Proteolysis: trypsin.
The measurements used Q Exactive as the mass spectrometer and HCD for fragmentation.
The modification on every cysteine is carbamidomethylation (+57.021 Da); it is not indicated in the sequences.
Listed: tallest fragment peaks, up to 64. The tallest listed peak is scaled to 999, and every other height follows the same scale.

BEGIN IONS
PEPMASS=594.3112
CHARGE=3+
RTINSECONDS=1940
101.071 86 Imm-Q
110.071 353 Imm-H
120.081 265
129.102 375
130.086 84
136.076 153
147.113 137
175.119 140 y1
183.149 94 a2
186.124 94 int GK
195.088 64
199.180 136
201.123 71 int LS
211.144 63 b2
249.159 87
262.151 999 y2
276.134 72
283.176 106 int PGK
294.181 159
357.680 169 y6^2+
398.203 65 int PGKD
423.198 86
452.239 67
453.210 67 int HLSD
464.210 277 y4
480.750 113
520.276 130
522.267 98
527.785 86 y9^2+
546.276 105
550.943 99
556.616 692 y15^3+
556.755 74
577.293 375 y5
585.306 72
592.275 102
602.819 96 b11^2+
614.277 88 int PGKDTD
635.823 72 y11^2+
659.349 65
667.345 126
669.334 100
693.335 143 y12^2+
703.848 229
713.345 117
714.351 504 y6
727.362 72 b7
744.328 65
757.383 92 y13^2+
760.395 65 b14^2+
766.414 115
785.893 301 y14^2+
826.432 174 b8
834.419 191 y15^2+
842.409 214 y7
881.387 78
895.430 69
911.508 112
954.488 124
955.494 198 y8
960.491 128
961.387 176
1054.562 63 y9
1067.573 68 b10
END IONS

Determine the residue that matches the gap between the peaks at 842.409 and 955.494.
Spacing 113.085 -> leucine or isoleucine (L/I), residue mass 113.084.

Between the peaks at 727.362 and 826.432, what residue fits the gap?
The distance between the peaks is 99.070, which fits the residue mass of valine (V), 99.068.

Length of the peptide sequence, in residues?
It has 16 residues.

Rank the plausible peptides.
IPGKDTDVLQHLSDSR (confidence 99%)